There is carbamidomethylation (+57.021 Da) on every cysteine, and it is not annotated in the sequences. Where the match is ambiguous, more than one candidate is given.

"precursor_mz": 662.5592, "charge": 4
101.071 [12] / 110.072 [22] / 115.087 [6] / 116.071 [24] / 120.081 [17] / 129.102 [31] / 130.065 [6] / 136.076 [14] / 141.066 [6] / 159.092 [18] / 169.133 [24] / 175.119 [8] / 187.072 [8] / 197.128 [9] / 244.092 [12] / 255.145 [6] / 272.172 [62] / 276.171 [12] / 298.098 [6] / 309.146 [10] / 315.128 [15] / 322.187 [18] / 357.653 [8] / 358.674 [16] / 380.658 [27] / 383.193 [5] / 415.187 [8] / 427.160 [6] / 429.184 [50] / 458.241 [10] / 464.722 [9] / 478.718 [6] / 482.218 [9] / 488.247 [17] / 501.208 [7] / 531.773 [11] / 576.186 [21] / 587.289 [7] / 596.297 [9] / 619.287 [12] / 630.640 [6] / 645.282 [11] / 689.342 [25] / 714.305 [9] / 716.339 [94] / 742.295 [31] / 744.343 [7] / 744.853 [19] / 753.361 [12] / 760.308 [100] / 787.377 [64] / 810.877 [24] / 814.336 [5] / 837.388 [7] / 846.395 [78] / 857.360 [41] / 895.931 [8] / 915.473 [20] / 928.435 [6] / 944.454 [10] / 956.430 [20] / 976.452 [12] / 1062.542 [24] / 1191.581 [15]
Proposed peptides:
1. ALHCYDPVADQWEFKAPMSEPR, 0.99
Modified residues: only the fixed ones
Calculated mass: 2646.1995 Da
Intensity explained: 85%
Bonds covered: 17 of 21
Organism: Homo sapiens
Neutral mass: 2646.208 Da
Residues the ladder does not order: A1-H3, Q11-W12, S19-E20
Peak annotations: b6 at 760.308, y6 at 716.339, y14++ at 846.395, y7 at 787.377, y2 at 272.172, b7++ at 429.184, b7 at 857.360, b6-H2O at 742.295, b6++ at 380.658, y9 at 1062.542, int(PV-CO) at 169.133, y13++ at 810.877, imm H at 110.072, int(HCYD) at 576.186, y8 at 915.473, b8 at 956.430, y12-NH3++ at 744.853, b3 at 322.187, imm W at 159.092, y4 at 488.247, imm F at 120.081, y6++ at 358.674, y10 at 1191.581, int(ADQ) at 315.128, imm Y at 136.076, y5 at 619.287, int(FK) at 276.171, int(DQ) at 244.092, y12++ at 753.361, imm Q at 101.071, b5 at 645.282, y9++ at 531.773, y16++ at 944.454, y8++ at 458.241, b4 at 482.218, y10++ at 596.297, int(PV) at 197.128, y1 at 175.119, y15++ at 895.931, int(AD) at 187.072, y10-H2O++ at 587.289, int(ADQW) at 501.208, y14-H2O++ at 837.388, b8++ at 478.718, int(HC) at 298.098, y2-NH3 at 255.145, a8 at 928.435, int(DPVA) at 383.193

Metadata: The sample under study is from Homo sapiens. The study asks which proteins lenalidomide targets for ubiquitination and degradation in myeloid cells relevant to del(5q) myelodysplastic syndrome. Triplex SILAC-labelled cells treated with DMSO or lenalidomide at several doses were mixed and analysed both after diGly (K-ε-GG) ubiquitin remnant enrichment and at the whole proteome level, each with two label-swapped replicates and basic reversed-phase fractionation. The protein sample was treated with trypsin for digestion. Fragmentation technique: HCD.